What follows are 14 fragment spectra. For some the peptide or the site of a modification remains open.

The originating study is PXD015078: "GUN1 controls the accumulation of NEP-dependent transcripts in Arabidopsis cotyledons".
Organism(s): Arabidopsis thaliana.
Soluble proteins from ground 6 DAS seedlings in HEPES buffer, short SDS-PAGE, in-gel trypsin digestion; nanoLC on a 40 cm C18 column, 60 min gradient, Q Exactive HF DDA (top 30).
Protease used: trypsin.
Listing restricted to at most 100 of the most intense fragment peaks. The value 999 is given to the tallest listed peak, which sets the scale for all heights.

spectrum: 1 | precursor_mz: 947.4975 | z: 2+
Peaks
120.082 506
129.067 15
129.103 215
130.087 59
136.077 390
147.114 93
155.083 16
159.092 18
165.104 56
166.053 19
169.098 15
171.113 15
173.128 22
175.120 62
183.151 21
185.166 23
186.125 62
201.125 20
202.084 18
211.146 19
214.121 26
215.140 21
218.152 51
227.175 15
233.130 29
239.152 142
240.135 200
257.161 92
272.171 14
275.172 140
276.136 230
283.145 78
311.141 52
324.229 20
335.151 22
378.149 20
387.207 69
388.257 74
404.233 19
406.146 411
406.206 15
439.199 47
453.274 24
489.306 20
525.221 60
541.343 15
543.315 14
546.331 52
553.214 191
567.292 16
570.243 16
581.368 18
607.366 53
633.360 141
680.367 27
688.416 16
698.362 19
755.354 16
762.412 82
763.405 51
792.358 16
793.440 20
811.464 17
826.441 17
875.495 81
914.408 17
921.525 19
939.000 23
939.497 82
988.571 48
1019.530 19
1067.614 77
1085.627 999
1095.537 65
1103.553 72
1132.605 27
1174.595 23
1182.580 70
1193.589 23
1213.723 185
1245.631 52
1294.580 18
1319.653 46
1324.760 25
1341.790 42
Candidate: C(pyrocam)VYFQKPLLESGTLGAK, probability 70%
Ion assignments:
ion	m/z
imm F	120.082
internal GA	129.067
y1-H2O	129.103
y1-NH3	130.087
imm Y	136.077
y1	147.114
internal LG	171.113
internal PL-CO	183.151
y2-NH3	201.125
internal PL	211.146
internal TL	215.140
y2	218.152
internal LL	227.175
y3-H2O	257.161
y3	275.172
internal FQ	276.136
internal YF-CO	283.145
internal YF	311.141
internal PLL	324.229
a3	378.149
y4	388.257
internal FQK	404.233
b3	406.146
internal YFQ	439.199
internal PLLE	453.274
y5	489.306
a4	525.221
y11^2	543.315
y6	546.331
b4	553.214
internal YFQK	567.292
y12^2	607.366
y7	633.360
y8	762.412
b6-NH3	792.358
y9	875.495
p-NH3^2	939.000
y10	988.571
y11-H2O	1067.614
y11	1085.627
b9	1132.605
y12	1213.723
y13-NH3	1324.760
y13	1341.790

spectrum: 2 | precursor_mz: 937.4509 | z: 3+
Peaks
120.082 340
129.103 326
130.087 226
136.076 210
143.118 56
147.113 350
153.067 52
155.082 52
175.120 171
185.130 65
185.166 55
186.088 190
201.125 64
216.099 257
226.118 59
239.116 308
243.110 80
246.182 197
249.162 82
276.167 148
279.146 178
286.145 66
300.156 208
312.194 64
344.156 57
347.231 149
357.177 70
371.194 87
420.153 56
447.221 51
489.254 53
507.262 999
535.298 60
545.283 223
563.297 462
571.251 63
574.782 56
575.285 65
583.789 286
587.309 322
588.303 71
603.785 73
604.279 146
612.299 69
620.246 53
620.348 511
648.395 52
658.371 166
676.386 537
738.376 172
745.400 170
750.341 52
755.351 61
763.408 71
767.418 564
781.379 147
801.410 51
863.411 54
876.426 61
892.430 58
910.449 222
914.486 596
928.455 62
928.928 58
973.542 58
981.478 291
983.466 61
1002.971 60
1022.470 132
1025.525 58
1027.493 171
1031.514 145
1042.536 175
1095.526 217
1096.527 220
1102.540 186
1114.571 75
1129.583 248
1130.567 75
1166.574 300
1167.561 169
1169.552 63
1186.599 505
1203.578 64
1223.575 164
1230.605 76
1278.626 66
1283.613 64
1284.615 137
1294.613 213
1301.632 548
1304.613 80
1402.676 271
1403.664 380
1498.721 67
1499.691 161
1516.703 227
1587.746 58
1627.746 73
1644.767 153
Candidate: HTGPGILSM(ox)ANAGANTN(deam)GSQFFIC(cam)TVK, probability 99%
Mass error: +5.2 ppm
Explained intensity: 73%
Ion assignments:
ion	m/z
imm F	120.082
y1-H2O	129.103
y1-NH3	130.087
y1	147.113
internal GP	155.082
internal AN	186.088
internal LS	201.125
internal NT	216.099
b2	239.116
internal NAG	243.110
y2	246.182
internal GANT	344.156
y3	347.231
y4-H2O	489.254
y4	507.262
a6	535.298
b6-H2O	545.283
b6	563.297
b12-H2O^2	574.782
b12-NH3^2	575.285
b12^2	583.789
b13-NH3^2	603.785
b13^2	612.299
y5	620.348
b7-H2O	658.371
b7	676.386
b8-H2O	745.400
y13-NH3^2	750.341
b16^2	755.351
b8	763.408
y6	767.418
b9-H2O	892.430
b9	910.449
y7	914.486
b10	981.478
b21^2	1022.470
y8-NH3	1025.525
y8	1042.536
b11	1095.526
b11 iso1	1096.527
y9	1129.583
b12	1166.574
y10-NH3	1169.552
y10	1186.599
b13	1223.575
y11-H2O	1283.613
y11-NH3	1284.615
b14	1294.613
y11	1301.632
y12	1402.676
y13-H2O	1498.721
y13-NH3	1499.691
y13	1516.703
y14	1587.746
y15-NH3	1627.746
y15	1644.767

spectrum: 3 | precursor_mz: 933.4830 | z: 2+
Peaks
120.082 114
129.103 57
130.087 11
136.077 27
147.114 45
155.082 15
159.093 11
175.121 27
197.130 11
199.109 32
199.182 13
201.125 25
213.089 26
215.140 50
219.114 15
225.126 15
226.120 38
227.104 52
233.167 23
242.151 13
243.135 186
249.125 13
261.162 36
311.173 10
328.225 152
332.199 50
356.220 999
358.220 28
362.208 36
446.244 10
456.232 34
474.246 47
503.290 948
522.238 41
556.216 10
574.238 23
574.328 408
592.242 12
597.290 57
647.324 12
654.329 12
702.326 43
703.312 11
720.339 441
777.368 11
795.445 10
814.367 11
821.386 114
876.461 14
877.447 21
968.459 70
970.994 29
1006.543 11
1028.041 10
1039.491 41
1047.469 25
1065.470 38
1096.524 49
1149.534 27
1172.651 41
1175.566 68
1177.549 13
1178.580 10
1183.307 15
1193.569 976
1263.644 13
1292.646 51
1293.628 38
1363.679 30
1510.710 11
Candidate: (fo)-TILFAVPGAFTPTC(cam)SQK, probability 90%
Mass error: +6.5 ppm
Explained intensity: 88%
Protein: Peroxiredoxin-2E, chloroplastic (PRXIIE, Q949U7)
Protein's organism: Arabidopsis thaliana
Ion assignments:
ion	m/z
imm F	120.082
y1-H2O	129.103
y1-NH3	130.087
y1	147.114
internal PG	155.082
internal VP	197.130
internal TP	199.109
a2	215.140
internal FA	219.114
b2-H2O	225.126
internal PGA	226.120
internal LF-CO	233.167
b2	243.135
internal FT	249.125
internal LF	261.162
a3	328.225
internal LFA	332.199
b3	356.220
y3	362.208
b4	503.290
y4	522.238
b5	574.328
y11^2	597.290
y6-H2O	702.326
y6-NH3	703.312
y6	720.339
y7	821.386
y8	968.459
y9	1039.491
y10	1096.524
y11-H2O	1175.566
y11	1193.569
y12	1292.646
y13	1363.679

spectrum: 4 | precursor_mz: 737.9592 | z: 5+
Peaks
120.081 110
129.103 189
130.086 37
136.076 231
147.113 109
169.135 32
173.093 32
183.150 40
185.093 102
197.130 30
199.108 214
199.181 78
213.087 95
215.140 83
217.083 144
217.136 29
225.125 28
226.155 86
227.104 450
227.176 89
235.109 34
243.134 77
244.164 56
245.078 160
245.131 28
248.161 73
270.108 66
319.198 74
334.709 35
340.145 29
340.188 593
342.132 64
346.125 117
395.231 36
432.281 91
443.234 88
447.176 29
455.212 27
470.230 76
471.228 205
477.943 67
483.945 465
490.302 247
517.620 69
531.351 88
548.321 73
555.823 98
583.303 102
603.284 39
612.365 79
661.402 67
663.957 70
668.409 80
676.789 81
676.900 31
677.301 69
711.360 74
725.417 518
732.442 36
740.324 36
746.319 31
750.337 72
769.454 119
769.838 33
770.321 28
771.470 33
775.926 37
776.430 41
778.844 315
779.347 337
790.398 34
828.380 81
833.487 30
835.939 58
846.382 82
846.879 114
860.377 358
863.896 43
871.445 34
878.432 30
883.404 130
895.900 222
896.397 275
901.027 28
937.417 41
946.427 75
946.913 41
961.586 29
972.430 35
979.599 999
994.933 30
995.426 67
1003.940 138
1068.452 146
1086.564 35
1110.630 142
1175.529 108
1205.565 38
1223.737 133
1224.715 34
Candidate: unassigned

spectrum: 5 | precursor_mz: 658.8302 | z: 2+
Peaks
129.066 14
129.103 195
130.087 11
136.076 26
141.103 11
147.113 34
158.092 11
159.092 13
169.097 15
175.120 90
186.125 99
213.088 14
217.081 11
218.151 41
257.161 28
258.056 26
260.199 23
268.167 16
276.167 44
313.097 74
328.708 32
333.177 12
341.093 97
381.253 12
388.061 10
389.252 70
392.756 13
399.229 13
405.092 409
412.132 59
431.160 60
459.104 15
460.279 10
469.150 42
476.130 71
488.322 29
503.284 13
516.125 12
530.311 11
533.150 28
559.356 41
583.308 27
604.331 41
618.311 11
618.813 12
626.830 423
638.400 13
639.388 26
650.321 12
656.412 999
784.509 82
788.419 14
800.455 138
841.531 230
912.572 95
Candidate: C(cam)N(-nh3)M(ox)AGKPAVLTR, probability 90%
Mass error: +6.2 ppm
Explained intensity: 80%
Ion assignments:
ion	m/z
internal AG	129.066
internal PA-CO	141.103
y1-NH3	158.092
internal PA	169.097
y1	175.120
internal GK	186.125
internal AGK	257.161
b2	258.056
internal PAV	268.167
y2	276.167
y6^2	328.708
b3-CH4SO	341.093
internal PAVL	381.253
b3-NH3	388.061
y3	389.252
y7^2	392.756
b3	405.092
b4-CH4SO	412.132
b4-NH3	459.104
b5-CH4SO	469.150
b4	476.130
y4	488.322
b5-NH3	516.125
y10^2	530.311
b5	533.150
y5	559.356
p-CH4SO^2	626.830
y6-H2O	638.400
y6-NH3	639.388
p-NH3^2	650.321
y6	656.412
y7	784.509
y8	841.531
y9	912.572

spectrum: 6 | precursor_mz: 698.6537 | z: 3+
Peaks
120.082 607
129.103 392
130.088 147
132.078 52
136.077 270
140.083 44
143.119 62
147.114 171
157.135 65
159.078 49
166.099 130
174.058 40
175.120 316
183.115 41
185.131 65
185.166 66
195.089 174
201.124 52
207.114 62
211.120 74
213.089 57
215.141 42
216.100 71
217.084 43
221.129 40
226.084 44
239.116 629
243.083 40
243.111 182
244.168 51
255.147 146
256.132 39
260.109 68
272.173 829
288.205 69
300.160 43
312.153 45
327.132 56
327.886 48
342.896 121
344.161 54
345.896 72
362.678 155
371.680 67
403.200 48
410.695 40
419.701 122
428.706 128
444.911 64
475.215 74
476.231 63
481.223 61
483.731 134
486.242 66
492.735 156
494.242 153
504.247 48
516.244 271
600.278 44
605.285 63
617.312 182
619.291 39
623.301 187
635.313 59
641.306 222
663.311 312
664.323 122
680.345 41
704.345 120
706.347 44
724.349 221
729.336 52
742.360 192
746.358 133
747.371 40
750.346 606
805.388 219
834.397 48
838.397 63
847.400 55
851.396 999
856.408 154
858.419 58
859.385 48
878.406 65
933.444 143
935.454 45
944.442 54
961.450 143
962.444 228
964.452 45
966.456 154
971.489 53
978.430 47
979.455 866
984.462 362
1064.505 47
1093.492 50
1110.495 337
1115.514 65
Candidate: HTPGTFTNQMQTSFS(fo)EPR, probability 85%
Mass error: +5.7 ppm
Explained intensity: 67%
Ion assignments:
ion	m/z
imm F	120.082
internal GT	159.078
y1	175.120
a2	211.120
internal TN	216.100
b2	239.116
internal NQ	243.111
y2-NH3	255.147
internal TPG	256.132
internal QM	260.109
y2	272.173
b6-H2O^2	312.153
internal TNQ	344.161
b7-H2O^2	362.678
b7^2	371.680
internal PGTF	403.200
b8-H2O^2	419.701
b8^2	428.706
b5-H2O	476.231
y8-H2O^2	481.223
b9-H2O^2	483.731
b9^2	492.735
b5	494.242
internal PGTFT	504.247
y4	516.244
b6-H2O	623.301
b6	641.306
y5	663.311
b7-H2O	724.349
b7	742.360
y6	750.346
b8-H2O	838.397
y7	851.396
b8	856.408
y8-H2O	961.450
y8-NH3	962.444
b9-H2O	966.456
y8	979.455
b9	984.462
y9	1110.495
b10	1115.514

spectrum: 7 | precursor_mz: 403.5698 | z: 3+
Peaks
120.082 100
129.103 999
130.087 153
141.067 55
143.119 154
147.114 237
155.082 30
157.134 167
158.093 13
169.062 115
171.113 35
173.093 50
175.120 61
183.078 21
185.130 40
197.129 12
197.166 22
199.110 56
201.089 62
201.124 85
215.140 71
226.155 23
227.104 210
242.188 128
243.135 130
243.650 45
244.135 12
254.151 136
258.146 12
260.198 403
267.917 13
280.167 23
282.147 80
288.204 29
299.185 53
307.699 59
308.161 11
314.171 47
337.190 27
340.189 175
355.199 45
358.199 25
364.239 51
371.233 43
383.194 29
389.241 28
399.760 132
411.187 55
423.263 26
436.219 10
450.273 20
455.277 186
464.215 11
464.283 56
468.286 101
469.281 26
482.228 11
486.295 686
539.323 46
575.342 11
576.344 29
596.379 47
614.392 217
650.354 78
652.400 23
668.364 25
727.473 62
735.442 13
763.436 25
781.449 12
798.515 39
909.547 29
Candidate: (pyro)-EGLEALKPELK, probability 75%
Ion assignments:
ion	m/z
y1-H2O	129.103
y1-NH3	130.087
a2	141.067
internal GL-CO	143.119
y1	147.114
internal AL-CO	157.134
b2	169.062
internal GL	171.113
internal EA-CO	173.093
internal EA-H2O	183.078
internal AL	185.130
internal PE-CO	199.110
internal EA	201.089
internal LE-CO	215.140
internal KP	226.155
internal PE	227.104
y2-H2O	242.188
internal LE	243.135
y4^2	243.650
a3	254.151
y2	260.198
b3	282.147
y5-NH3^2	299.185
y5^2	307.699
internal LEA	314.171
internal KPE-H2O	337.190
internal PEL	340.189
internal KPE	355.199
y6^2	364.239
y3-H2O	371.233
a4	383.194
y3	389.241
y7^2	399.760
b4	411.187
y8-H2O^2	455.277
b5-H2O	464.215
y8^2	464.283
y4-H2O	468.286
b5	482.228
y4	486.295
y5-H2O	596.379
y5	614.392
y6	727.473
y7	798.515
y8-H2O	909.547

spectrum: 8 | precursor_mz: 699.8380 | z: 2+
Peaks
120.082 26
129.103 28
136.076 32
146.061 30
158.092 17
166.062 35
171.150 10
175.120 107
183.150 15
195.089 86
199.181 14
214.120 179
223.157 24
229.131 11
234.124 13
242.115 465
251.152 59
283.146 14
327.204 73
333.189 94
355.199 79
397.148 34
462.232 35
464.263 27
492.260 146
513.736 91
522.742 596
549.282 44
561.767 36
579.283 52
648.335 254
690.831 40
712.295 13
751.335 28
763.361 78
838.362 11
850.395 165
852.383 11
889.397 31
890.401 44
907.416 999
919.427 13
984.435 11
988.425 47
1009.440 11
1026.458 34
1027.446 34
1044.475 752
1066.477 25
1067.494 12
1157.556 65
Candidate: (fo)-NVIHGSDSVESAR, probability 85%
Mass error: +5.7 ppm
Explained intensity: 92%
Protein: Nucleoside diphosphate kinase 1 (NDK1, P39207)
Protein's organism: Arabidopsis thaliana
Ion assignments:
ion	m/z
y1-NH3	158.092
y1	175.120
internal HG	195.089
a2	214.120
internal IH-CO	223.157
y2-NH3	229.131
b2	242.115
internal IH	251.152
a3	327.204
y3	333.189
b3	355.199
internal HGSD	397.148
y4	462.232
a4	464.263
b4	492.260
y10-H2O^2	513.736
y10^2	522.742
b5	549.282
y11^2	579.283
y6	648.335
p-H2O^2	690.831
b7	751.335
y7	763.361
b8	838.362
y8	850.395
y9-H2O	889.397
y9	907.416
b9-H2O	919.427
y10-H2O	1026.458
y10-NH3	1027.446
y10	1044.475
b10	1066.477
y11	1157.556

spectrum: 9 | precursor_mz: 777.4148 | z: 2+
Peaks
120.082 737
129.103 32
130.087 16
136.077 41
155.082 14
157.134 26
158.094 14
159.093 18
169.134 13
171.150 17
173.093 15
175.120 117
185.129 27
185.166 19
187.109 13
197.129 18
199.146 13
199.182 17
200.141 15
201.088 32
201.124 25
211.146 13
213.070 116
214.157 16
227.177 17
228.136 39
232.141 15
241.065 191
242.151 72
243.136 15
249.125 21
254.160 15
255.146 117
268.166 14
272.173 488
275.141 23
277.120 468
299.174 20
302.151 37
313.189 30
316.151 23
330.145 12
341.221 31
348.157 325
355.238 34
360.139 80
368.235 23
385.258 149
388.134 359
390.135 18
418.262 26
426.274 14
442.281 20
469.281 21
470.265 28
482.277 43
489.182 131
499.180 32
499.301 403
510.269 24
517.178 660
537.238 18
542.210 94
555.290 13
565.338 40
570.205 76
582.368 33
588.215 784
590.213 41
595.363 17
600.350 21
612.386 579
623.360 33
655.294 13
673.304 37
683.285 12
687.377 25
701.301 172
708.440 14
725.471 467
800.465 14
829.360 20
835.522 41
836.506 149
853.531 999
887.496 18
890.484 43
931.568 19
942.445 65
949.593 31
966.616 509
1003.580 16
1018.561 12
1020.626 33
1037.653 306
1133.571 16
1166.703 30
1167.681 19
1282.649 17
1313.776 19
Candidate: C(pyrocam)PFEAIQIINLPR, probability 75%
Ion assignments:
ion	m/z
imm F	120.082
internal AI-CO	157.134
y1-NH3	158.094
internal EA-CO	173.093
y1	175.120
internal AI	185.129
internal II-CO	199.182
internal IN-CO	200.141
internal EA	201.088
internal LP	211.146
a2	213.070
internal IQ-CO	214.157
internal II	227.177
internal IN	228.136
b2	241.065
internal IQ	242.151
internal FE-CO	249.125
y2-NH3	255.146
y2	272.173
internal FE	277.120
internal AIQ	313.189
internal FEA-H2O	330.145
internal IIN	341.221
internal FEA	348.157
internal IQI	355.238
a3	360.139
y3-NH3	368.235
y3	385.258
b3	388.134
internal AIQI	426.274
internal QIIN	469.281
y4-NH3	482.277
a4	489.182
y4	499.301
b4	517.178
b5-H2O	570.205
b5	588.215
y5-NH3	595.363
y5	612.386
a6	673.304
b6-H2O	683.285
b6	701.301
y6-NH3	708.440
y6	725.471
b7	829.360
y7-NH3	836.506
y7	853.531
b8	942.445
y8-NH3	949.593
y8	966.616
y9-NH3	1020.626
y9	1037.653
y10	1166.703
b11	1282.649
y11	1313.776

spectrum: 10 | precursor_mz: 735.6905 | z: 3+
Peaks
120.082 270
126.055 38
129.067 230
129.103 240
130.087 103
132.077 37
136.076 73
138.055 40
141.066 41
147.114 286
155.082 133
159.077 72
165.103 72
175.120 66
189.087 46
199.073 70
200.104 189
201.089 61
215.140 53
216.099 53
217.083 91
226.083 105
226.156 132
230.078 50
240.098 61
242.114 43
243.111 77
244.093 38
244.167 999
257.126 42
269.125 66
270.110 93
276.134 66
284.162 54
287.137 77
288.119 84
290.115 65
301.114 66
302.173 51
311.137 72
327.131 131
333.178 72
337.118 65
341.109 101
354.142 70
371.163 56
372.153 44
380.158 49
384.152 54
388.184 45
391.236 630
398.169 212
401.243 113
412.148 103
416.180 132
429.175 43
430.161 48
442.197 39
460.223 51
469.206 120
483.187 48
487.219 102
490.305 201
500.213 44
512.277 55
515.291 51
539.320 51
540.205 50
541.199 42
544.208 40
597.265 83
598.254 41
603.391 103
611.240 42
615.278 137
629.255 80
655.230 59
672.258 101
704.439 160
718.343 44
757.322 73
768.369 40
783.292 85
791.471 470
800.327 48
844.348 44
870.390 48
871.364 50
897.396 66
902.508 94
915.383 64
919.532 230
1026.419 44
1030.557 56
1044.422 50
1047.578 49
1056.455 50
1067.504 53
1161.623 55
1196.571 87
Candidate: GAASEAQN(deam)GGAENQQSTIVFPK, probability 95%
Mass error: +6.8 ppm
Explained intensity: 71%
Ion assignments:
ion	m/z
imm F	120.082
b2	129.067
y1-H2O	129.103
y1-NH3	130.087
internal AS-H2O	141.066
y1	147.114
internal AS	159.077
internal ST	189.087
internal SE-H2O	199.073
b3	200.104
internal EA	201.089
internal TI	215.140
internal QS	216.099
internal SE	217.083
y2-H2O	226.156
internal N(deam)GG	230.078
internal NQ	243.111
internal QN(deam)	244.093
y2	244.167
internal QQ	257.126
b4-H2O	269.125
internal ASE-H2O	270.110
internal STI-H2O	284.162
b4	287.137
internal ASE	288.119
internal QN(deam)G	301.114
internal STI	302.173
internal ENQ-H2O	354.142
internal ENQ	372.153
a5	388.184
y3	391.236
b5-H2O	398.169
internal STIV	401.243
b5	416.180
b6-H2O	469.206
b6	487.219
y4	490.305
internal ENQQ	500.213
y9-H2O^2	515.291
b7-H2O	597.265
b7-NH3	598.254
y5	603.391
b7	615.278
y6	704.439
y7	791.471
b10	844.348
y8-NH3	902.508
b11	915.383
y8	919.532
b12-H2O	1026.419
y9-NH3	1030.557
b12	1044.422
y9	1047.578
y10	1161.623

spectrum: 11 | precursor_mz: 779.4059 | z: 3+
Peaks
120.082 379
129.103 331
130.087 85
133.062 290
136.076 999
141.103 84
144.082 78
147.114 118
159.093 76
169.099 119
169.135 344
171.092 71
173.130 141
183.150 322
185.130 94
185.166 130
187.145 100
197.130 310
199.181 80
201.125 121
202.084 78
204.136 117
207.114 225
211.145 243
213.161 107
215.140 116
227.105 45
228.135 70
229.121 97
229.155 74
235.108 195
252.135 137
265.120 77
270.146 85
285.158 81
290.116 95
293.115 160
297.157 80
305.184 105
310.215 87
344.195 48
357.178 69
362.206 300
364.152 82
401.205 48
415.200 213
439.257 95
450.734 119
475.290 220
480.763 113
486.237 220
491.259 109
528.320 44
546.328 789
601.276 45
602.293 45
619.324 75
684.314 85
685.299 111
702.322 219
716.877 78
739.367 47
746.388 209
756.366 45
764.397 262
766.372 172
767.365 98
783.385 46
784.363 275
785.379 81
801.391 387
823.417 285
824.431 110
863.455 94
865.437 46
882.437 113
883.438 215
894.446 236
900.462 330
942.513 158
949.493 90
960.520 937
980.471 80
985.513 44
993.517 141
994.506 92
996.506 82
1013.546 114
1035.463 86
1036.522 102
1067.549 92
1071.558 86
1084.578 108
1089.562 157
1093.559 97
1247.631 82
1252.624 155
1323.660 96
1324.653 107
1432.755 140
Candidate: VTNWSNVVIAYEPVW(diox)AIGTGK, probability 90%
Mass error: +4.7 ppm
Explained intensity: 66%
Protein: Triosephosphate isomerase, cytosolic (CTIMC, P48491)
Protein's organism: Arabidopsis thaliana
Ion assignments:
ion	m/z
y1-H2O	129.103
y1-NH3	130.087
imm Y	136.076
y1	147.114
imm W	159.093
internal PV-CO	169.135
a2	173.130
internal IA	185.130
internal VI-CO	185.166
internal PV	197.130
b2	201.125
internal SN	202.084
y2	204.136
internal AY-CO	207.114
internal VI	213.161
internal EP	227.105
internal AY	235.108
internal YE-CO	265.120
internal W(diox)A	290.116
internal YE	293.115
b3-H2O	297.157
y3	305.184
y4-H2O	344.195
y4	362.206
internal AYE	364.152
internal PVW(diox)	415.200
y5	475.290
y9^2	480.763
internal PVW(diox)A	486.237
y6-H2O	528.320
y6	546.328
b6-H2O	684.314
b6-NH3	685.299
b6	702.322
y7-H2O	746.388
y7	764.397
b7-H2O	783.385
b7-NH3	784.363
b7	801.391
y8	863.455
b8-NH3	883.438
b8	900.462
y9-H2O	942.513
y9	960.520
b9-NH3	996.506
b9	1013.546
b10-NH3	1067.549
y10-H2O	1071.558
b10	1084.578
y10	1089.562
b11	1247.631
y11	1252.624
y12	1323.660
y12 iso1	1324.653

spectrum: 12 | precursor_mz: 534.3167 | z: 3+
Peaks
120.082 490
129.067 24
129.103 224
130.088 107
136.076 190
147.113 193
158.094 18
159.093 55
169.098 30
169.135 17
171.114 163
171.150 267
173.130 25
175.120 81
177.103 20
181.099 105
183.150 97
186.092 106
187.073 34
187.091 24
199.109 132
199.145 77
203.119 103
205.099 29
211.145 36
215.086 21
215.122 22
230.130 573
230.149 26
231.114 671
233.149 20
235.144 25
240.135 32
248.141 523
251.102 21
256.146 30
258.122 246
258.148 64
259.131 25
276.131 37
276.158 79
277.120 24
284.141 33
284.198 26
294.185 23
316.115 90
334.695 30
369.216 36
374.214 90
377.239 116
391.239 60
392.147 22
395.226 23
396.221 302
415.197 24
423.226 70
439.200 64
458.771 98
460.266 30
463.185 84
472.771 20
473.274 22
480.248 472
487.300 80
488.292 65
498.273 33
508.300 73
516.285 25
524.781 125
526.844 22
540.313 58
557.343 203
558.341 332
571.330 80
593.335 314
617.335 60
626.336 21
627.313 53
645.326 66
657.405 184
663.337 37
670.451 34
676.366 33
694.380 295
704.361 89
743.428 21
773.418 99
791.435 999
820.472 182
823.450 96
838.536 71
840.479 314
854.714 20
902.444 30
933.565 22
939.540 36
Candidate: M(ox)IVT(-h2o)KPLYVALAQR, probability 35%
Ion assignments:
ion	m/z
imm Y	136.076
y1-NH3	158.094
y1	175.120
b6^2	334.695
y3	374.214
b7^2	391.239
y8-NH3^2	458.771
b8^2	472.771
b8^2 iso1	473.274
y4	487.300
y5	558.341
b5	571.330
y6	657.405
y7	820.472
y8	933.565

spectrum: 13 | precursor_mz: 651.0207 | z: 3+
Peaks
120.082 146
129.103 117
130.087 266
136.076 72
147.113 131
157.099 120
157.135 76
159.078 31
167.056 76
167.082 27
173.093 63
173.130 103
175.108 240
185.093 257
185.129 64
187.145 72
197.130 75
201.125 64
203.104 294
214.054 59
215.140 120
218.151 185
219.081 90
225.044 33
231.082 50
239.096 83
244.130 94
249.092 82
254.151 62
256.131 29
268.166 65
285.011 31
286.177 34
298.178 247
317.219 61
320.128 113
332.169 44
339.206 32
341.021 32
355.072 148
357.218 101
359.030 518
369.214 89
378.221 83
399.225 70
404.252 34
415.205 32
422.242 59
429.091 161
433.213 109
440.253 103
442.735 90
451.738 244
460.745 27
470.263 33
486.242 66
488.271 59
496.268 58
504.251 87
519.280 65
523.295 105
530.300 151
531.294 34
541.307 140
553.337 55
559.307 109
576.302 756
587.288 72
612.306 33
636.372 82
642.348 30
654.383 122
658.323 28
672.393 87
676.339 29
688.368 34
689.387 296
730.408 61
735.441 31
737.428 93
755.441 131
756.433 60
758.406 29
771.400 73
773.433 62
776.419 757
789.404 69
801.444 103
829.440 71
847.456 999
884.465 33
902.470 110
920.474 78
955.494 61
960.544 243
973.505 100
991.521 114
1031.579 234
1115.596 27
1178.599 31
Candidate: TTLTAALTM(ox)ALASIGS(fo)SVAK, probability 80% / TTLTAALTM(ox)ALASIGSS(fo)VAK, probability 10%
These differ only in where the modification sits.
Ion assignments, taking the likeliest candidate:
ion	m/z
y1-H2O	129.103
y1-NH3	130.087
y1	147.113
internal AL-CO	157.135
internal AS	159.078
internal TA	173.093
a2	175.108
b2-H2O	185.093
internal AL	185.129
internal TL-CO	187.145
internal TL-H2O	197.130
y2-NH3	201.125
b2	203.104
internal TL	215.140
y2	218.151
internal M(ox)A	219.081
internal TM(ox)-H2O	231.082
internal TAA	244.130
internal TM(ox)	249.092
internal LTA-H2O	268.166
internal LTA	286.177
b3-H2O	298.178
y3	317.219
internal TM(ox)A	320.128
internal LTAA	357.218
b4-H2O	399.225
y4	404.252
internal ALTM(ox)	433.213
b5-H2O	470.263
b5	488.271
y5	519.280
b6-H2O	541.307
b6	559.307
y6	576.302
b7-H2O	654.383
b7	672.393
y14-NH3^2	688.368
y7	689.387
b8-H2O	755.441
y8-H2O	758.406
b8	773.433
y8	776.419
y9-H2O	829.440
y9	847.456
b9-H2O	902.470
b9	920.474
y10	960.544
b10-H2O	973.505
b10	991.521
y11	1031.579
y12	1178.599

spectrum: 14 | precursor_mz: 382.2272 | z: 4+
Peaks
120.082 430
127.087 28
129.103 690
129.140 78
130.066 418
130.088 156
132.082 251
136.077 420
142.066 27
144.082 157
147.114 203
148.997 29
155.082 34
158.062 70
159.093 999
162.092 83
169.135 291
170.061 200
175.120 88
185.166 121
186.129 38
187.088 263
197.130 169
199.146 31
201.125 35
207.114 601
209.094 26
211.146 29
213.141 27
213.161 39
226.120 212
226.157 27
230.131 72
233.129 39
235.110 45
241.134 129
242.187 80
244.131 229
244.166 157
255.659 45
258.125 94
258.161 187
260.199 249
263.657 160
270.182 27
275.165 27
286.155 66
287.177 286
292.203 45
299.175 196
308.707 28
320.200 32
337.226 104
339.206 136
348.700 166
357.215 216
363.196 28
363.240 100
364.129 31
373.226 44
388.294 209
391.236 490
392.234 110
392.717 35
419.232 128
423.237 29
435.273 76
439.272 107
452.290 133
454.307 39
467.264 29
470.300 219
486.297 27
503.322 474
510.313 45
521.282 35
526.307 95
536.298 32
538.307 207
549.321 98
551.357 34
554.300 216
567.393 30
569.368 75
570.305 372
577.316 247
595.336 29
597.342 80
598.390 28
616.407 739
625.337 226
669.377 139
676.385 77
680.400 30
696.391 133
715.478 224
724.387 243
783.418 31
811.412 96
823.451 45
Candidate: SFK(me2)YAWVLDKLK, probability 90%
Mass error: +6.1 ppm
Explained intensity: 58%
Ion assignments:
ion	m/z
imm F	120.082
y1-H2O	129.103
y1-NH3	130.088
imm Y	136.077
y1	147.114
imm W	159.093
internal VL-CO	185.166
a2	207.114
internal VL	213.161
internal AW-CO	230.131
b2	235.110
y2-H2O	242.187
internal DK	244.131
internal AW	258.125
internal WV-CO	258.161
y2	260.199
internal WV	286.155
internal K(me2)Y-CO	292.203
y5^2	308.707
internal K(me2)Y	320.200
internal LDK	357.215
a3	363.240
b3-H2O	373.226
y3	388.294
b3	391.236
internal LDKL	470.300
y4-NH3	486.297
y4	503.322
a4	526.307
internal FK(me2)YA	538.307
b4	554.300
internal K(me2)YAW	577.316
a5	597.342
y5-H2O	598.390
y5	616.407
b5	625.337
y6	715.478
b6	811.412